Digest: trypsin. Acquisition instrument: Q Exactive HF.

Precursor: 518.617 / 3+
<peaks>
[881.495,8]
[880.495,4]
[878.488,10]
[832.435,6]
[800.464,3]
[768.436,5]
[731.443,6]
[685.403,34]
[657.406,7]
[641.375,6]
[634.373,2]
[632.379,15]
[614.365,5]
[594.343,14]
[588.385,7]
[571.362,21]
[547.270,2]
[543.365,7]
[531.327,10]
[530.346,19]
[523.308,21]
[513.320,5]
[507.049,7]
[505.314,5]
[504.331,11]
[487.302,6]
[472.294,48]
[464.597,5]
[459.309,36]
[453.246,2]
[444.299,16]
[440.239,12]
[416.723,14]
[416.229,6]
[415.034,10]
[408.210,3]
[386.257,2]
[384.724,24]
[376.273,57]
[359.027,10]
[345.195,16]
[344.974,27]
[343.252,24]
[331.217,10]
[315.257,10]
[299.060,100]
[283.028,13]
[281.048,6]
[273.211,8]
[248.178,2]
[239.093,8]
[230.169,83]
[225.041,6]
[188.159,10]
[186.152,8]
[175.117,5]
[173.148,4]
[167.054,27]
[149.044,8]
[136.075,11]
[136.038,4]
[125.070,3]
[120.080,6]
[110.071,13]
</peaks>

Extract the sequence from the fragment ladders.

Since the precursor at m/z 518.617 has charge 3+, its neutral mass is 1552.829 Da.

y series read C-terminus first; origin at water plus a proton (19.018):
y1 376.273: +357.255 = K(+229.16)
y2 523.308: +147.035 = M(+15.99)
y3 594.343: +71.035 = A
From the end of the y ladder to the whole peptide (MH+): 959.49 = an unread stretch

For the b series, read from the N-terminus and start from a proton (1.007):
b1 343.252: +342.245 = L/I with the terminal +229.16
b2 472.294: +129.042 = E
b3 571.362: +99.068 = V
b4 685.403: +114.041 = N
b5 832.435: +147.032 = M(+15.99)

b 832.435 plus y 594.343 differs from the neutral mass plus two protons by 128.07 = Q

Calculated mass 1552.836 Da; matched peptide [TMT6plex]-LEVNM[Oxidation]QAM[Oxidation]K[TMT6plex]. Note that the steps do not separate L from I.

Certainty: confident, 99%
Fragment annotation:
ion	m/z
cleaved tag	230.169
a1	315.257
b1	343.252
y1	376.273
a2	444.299
y2-64	459.309
b2	472.294
y2	523.308
y3-64	530.346
a3	543.365
b3	571.362
y3	594.343
a4	657.406
b4	685.403
b5-64	768.436
b5	832.435